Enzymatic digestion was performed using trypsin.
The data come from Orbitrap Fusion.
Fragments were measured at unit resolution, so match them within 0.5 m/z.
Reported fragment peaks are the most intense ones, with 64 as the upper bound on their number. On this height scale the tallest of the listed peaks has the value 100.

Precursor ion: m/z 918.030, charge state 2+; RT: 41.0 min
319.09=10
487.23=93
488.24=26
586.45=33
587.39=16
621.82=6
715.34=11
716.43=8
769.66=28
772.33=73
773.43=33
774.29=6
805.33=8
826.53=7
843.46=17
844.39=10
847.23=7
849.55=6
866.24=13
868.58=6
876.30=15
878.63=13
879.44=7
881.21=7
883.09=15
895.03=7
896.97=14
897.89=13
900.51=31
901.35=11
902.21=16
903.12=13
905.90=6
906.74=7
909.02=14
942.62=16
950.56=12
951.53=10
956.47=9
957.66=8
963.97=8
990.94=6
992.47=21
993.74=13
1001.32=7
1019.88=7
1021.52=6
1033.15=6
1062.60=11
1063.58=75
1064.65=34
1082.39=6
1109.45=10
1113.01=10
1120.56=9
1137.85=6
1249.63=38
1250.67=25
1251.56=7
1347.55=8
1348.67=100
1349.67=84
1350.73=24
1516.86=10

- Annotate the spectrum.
  1348.67  b13
487.23  y5
1349.67  b13 M+1
1063.58  b10
772.33  y8
1249.63  b12
1064.65  b10 M+1
586.45  y6
773.43  y8 M+1
769.66  y15 2+
488.24  y5 M+1
1250.67  b12 M+1
992.47  b9
843.46  y9
587.39  y6 M+1
909.02  precursor-H2O 2+
715.34  y7
319.09  y3
844.39  y9 M+1
1516.86  b15
1120.56  b11
956.47  y10
879.44  b8

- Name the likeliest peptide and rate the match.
  1. ALLPIIEEIAGEVPATAK | near certain